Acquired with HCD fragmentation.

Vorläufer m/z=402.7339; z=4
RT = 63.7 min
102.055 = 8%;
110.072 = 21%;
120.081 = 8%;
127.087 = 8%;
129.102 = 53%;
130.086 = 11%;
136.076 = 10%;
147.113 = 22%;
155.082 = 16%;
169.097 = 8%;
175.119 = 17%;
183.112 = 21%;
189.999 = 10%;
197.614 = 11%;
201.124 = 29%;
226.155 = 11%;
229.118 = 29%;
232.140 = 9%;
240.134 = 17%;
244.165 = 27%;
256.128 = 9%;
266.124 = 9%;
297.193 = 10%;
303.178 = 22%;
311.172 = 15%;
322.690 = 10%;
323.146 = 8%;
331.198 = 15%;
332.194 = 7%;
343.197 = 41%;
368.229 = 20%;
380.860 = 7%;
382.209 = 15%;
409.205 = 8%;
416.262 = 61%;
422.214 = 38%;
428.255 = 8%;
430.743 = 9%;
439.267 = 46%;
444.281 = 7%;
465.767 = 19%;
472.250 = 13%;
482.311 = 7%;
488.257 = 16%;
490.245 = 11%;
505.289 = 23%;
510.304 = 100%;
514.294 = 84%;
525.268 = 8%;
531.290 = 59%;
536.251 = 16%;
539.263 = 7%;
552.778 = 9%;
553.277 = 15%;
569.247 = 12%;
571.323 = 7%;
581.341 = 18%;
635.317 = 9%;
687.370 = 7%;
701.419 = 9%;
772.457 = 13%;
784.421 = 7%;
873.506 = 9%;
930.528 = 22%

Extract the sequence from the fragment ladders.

Precursor record: m/z 402.7339 | charge 4+ | neutral mass 1606.906 Da.

y ladder from the C-terminus, baseline water + proton = 19.018:
y1 147.113: +128.095 = K
y2 244.165: +97.052 = P
y3 331.198: +87.033 = S
y4 444.281: +113.083 = L/I
y6 701.419: +257.138 = a gap (could be E + K, or R + T, in either order)
y7 772.457: +71.038 = A
y8 873.506: +101.049 = T
y9 930.528: +57.022 = G
MH+ - last y ion: 677.39 = residues not identified by this step

b ions: N-terminus first, starting mass one proton (1.007):
b2 226.155: +225.148 = a gap (could be K + P, in either order)
b3 297.193: +71.038 = A
b4 368.229: +71.036 = A
b5 439.267: +71.038 = A
b6 510.304: +71.037 = A
b7 581.341: +71.037 = A

b 581.341 plus y 930.528 differs from the neutral mass plus two protons by 97.05 = P

Result: [gap 225.148]AAAAAPGTA[gap 257.138]LSPK, incomplete where a mass is shown. Any L could be I.

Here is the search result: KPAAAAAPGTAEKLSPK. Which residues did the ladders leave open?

225.148: KP, 225.148 by calculation
257.138: EK, 257.138 by calculation
Its calculated mass is 1606.904 Da, and the precursor gives 1606.906.

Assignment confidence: very high, 99%
Peak assignments: 102.055: immonium E, 127.087: internal-PG-CO, 129.102: y1-H2O+, 130.086: y1-NH3+, 147.113: y1+, 155.082: internal-PG, 169.097: internal-PA, 183.112: internal-LS-H2O, 201.124: internal-LS, 226.155: b2+, 240.134: internal-PAA, 244.165: y2+, 256.128: internal-PGT, 297.193: b3+, 311.172: internal-PAAA, 331.198: y3+, 343.197: y10+++, 368.229: b4+, 382.209: internal-PAAAA, 428.255: y8-H2O++, 439.267: b5+, 444.281: y4+, 465.767: y9++, 482.311: a6+, 505.289: y10-H2O++, 510.304: b6+, 514.294: y10++, 581.341: b7+, 701.419: y6+, 772.457: y7+, 873.506: y8+, 930.528: y9+